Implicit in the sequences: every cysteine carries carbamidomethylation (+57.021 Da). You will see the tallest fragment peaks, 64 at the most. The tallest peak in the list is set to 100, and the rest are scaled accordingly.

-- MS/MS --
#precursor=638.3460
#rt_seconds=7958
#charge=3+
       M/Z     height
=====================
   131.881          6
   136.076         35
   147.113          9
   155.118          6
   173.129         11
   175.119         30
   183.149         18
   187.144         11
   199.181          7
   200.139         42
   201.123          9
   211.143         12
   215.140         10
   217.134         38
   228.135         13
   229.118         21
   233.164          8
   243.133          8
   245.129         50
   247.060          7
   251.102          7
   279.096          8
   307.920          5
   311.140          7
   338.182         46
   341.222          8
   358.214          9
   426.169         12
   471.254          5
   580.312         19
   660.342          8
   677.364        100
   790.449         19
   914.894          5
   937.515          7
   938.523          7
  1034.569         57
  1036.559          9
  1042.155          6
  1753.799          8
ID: NLIDYFIPFLPLEYR (99%)
Chemical formula: C95H137N19O23 | Theoretical neutral mass: 1912.0135 Da | Cleavages seen: 9 of 14 | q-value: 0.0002 | Observed mass: 1912.016 Da
Annotated peaks:
y5 677.364
y8 1034.569
int PF 245.129
y2 338.182
a2 200.139
int PF-CO 217.134
Imm-Y 136.076
y1 175.119
int ID 229.118
y6 790.449
y4 580.312
int IP-CO 183.149
b2 228.135
int IP 211.143
int DYF 426.169
int LE-CO 215.140
int FIP 358.214
int ID-CO 201.123
b3 341.222
int DY 279.096
int LE 243.133
y5-NH3 660.342
int YF 311.140
y7 isotope 938.523
y7 937.515
int DY-CO 251.102

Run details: The sample is from Homo sapiens. Conditions of this sample: strain: RT-112; material: cultured cells; genotype: empty vector control; health: urothelial carcinoma; medium: DMEM GlutaMAX with 10% fetal calf serum. The protease used was trypsin. Instrument: Q Exactive (fragmentation by HCD).